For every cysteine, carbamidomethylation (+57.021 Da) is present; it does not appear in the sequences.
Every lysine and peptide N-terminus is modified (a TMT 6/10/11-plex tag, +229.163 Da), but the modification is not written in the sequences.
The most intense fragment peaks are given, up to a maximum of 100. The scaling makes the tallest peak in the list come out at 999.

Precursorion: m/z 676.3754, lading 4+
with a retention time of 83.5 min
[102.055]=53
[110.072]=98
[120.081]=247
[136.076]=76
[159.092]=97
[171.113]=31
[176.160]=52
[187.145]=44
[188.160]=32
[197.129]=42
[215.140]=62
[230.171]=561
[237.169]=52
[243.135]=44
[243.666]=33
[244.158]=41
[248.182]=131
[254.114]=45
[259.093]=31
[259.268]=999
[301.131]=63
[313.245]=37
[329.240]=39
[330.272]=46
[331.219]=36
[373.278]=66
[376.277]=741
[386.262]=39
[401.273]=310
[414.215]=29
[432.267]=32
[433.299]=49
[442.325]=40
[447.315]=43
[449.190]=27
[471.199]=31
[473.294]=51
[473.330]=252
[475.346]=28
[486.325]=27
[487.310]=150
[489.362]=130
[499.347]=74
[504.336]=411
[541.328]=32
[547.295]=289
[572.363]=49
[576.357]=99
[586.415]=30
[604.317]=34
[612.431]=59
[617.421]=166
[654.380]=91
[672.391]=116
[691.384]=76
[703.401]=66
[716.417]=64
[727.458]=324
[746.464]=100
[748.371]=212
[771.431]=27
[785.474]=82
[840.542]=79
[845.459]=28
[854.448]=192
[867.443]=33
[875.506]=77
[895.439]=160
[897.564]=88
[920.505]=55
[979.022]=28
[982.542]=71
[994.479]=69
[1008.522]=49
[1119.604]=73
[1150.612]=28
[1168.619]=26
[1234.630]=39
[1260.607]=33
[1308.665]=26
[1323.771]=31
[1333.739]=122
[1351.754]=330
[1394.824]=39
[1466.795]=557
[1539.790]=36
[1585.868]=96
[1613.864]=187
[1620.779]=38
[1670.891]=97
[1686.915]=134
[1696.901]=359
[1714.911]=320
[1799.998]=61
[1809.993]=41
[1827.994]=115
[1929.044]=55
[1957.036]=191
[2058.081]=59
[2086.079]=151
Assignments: {"376.28": "y1 +K", "504.34": "y2 +Q", "617.42": "y3 +L", "746.46": "y4 +E", "875.51": "y5 +E", "331.22": "b1 +T", "432.27": "b2 +T", "547.30": "b3 +N[Deamidated]", "604.32": "b4 +G", "748.37": "b6 +SG", "895.44": "b7 +F", "1466.80": "b10 +VKD", "1613.86": "b11 +F", "1714.91": "b12 +T", "1827.99": "b13 +L", "1957.04": "b14 +E", "979.02": "b14^2+", "2086.08": "b15 +E", "486.33": "y2-H2O", "487.31": "y2-NH3", "244.16": "y2-NH3^2+", "1696.90": "b12-H2O", "1809.99": "b13-H2O", "867.44": "a7", "1585.87": "a11", "1686.92": "a12", "1800.00": "a13", "1929.04": "a14", "2058.08": "a15", "1351.75": "precursor^2+", "187.15": "TL-CO internal", "197.13": "TL-H2O internal", "215.14": "TL internal", "243.14": "LE internal", "259.09": "EE internal", "473.29": "KD internal", "572.36": "VKD internal", "102.06": "immonium E", "120.08": "immonium F", "230.17": "intact tag"}
Leading candidate: TTN[Deamidated]GSGFVKDFTLEELQK (0.99)
Modifications: deamidation on N3; Elemental formula: C113[13C]12H199N24[15N]3O38; Theoretical neutral mass: 2701.4783 Da; Share of listed intensity explained: 55%; Bond coverage: 14 of 17; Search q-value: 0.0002; Precursor neutral mass: 2701.472 Da; Stretches of unproven order: S5-G6, V8-D10

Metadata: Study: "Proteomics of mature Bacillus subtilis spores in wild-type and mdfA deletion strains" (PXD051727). The sample was obtained from Bacillus subtilis PY79. Experimental condition: strain: PY79; material: mature spores; extract: high pH reversed-phase peptide fraction; fraction: 4. The peptides come from proteins digested with trypsin. Tandem mass spectra were obtained on Orbitrap Fusion.